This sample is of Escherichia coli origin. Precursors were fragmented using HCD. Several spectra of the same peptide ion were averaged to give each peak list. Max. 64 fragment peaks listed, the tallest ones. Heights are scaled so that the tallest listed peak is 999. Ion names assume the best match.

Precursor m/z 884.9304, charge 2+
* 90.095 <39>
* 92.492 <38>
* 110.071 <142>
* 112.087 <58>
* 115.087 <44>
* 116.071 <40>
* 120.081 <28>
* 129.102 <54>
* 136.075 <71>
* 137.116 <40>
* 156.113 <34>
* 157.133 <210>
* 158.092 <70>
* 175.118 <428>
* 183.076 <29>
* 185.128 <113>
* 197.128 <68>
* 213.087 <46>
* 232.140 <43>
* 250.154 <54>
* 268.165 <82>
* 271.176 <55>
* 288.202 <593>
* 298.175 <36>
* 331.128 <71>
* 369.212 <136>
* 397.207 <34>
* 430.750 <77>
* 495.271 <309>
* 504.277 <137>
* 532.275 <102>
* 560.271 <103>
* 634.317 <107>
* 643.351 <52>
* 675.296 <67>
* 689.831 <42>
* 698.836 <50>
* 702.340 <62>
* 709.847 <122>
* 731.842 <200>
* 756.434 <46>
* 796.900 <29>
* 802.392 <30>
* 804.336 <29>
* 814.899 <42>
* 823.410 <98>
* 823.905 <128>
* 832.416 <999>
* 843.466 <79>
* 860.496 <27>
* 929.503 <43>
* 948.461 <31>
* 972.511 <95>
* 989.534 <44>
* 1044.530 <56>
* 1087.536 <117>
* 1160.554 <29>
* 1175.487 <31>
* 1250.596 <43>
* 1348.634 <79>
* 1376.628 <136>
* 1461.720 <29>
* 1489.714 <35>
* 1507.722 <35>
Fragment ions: {"y(1)": 175.118, "y(2)": 288.202, "y(4)": 504.277, "y(7)": 860.496, "y(7)^2+": 430.750, "y(8)": 989.534, "y(8)^2+": 495.271, "y(10)^2+": 634.317, "y(11)^2+": 698.836, "b(2)": 185.128, "y(1)-NH3": 158.092, "y(2)-NH3": 271.176, "y(5)-NH3": 643.351, "y(6)-NH3": 756.434, "y(7)-NH3": 843.466, "y(8)-NH3": 972.511, "y(9)-NH3": 1087.536, "y(10)-NH3": 1250.596, "y(11)-H2O^2+": 689.831, "a(2)": 157.133, "Imm-R-NH3": 112.087, "Imm-Y": 136.075}
Interpretation: ALM[+57.0215]EYDESLRSELR, 0.95
Modifications: carbamidomethylation on M3 | Calculated monoisotopic mass: 1767.8461 Da | Backbone bonds with an ion: 8 of 13 | Protein: Small ribosomal subunit protein uS9 (rpsI, P0A7X3) | Position in protein: 86-99